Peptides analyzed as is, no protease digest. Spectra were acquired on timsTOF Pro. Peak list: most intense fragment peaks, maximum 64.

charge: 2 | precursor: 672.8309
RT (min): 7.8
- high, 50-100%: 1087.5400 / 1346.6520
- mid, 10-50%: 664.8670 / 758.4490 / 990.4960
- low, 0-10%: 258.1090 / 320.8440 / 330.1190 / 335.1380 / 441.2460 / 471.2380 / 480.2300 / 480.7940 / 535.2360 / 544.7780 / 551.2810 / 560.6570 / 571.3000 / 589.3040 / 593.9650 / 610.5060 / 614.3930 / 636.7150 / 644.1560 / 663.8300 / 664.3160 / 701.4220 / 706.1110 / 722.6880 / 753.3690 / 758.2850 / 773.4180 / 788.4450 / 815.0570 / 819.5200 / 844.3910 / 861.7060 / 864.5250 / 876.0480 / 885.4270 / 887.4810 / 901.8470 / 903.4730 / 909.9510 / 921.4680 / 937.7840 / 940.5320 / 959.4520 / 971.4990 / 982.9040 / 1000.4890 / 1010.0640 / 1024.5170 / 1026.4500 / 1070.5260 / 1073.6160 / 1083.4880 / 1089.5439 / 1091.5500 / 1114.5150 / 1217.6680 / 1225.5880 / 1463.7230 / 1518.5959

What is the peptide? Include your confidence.
EQPCEGSLTRPK
Match confidence: very strong, 99%

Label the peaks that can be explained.
258.11  b2
614.39  y5
663.83  precursor-18^2+
664.32  precursor-17^2+
701.42  y6
758.45  y7
887.48  y8
990.50  y9
1070.53  y10-17
1083.49  b10-18
1087.54  y10